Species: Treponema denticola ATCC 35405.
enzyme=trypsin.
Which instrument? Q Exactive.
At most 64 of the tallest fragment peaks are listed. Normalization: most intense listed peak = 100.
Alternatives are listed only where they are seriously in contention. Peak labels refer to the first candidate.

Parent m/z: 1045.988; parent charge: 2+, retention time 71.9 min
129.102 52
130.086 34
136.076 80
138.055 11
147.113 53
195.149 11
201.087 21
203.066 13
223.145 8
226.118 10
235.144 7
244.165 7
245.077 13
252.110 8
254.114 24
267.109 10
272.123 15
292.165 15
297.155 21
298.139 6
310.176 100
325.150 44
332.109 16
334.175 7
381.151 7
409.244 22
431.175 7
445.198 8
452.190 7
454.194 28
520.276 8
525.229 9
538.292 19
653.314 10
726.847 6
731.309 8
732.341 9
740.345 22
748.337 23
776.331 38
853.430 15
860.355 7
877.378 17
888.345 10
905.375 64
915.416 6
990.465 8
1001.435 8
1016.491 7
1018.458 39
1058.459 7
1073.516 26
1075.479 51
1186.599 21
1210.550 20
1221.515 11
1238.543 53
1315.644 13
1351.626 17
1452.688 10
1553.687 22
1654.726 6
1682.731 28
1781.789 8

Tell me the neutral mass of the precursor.
With 1.00728 as the proton mass, (m/z − 1.00728) × 2 = 2089.961 Da.

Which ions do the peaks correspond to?
129.102: y1-H2O
130.086: y1-NH3
136.076: immonium Y
147.113: y1
201.087: internal AE
203.066: internal SD
226.118: a3
245.077: internal DE
252.110: internal NH
254.114: b3
267.109: internal HE
272.123: internal AAE
292.165: y2-H2O
297.155: a4
310.176: y2
325.150: b4
332.109: internal SDE
334.175: internal LGY
381.151: internal NHE
409.244: y3
431.175: internal SDEV
452.190: internal EANH
454.194: b5
520.276: y4-H2O
525.229: b6
538.292: y4
653.314: y5
726.847: y12++
740.345: y6
748.337: a8
776.331: b8
853.430: y7
877.378: a9
888.345: b9-NH3
905.375: b9
990.465: y18++
1001.435: b10-NH3
1016.491: y8
1018.458: b10
1058.459: b11-NH3
1073.516: y9
1075.479: b11
1186.599: y10
1210.550: a12
1221.515: b12-NH3
1238.543: b12
1315.644: y11
1351.626: b13
1452.688: y12
1553.687: b15
1654.726: a16
1682.731: b16
1781.789: b17

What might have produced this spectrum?
1. [Gln->pyro-Glu]-QAAAEANHELGYLSDEVYK, probability 99%

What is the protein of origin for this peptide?
Aspartate ammonia-lyase, putative (TDE_1993, Q73L72), residues 52 to 70.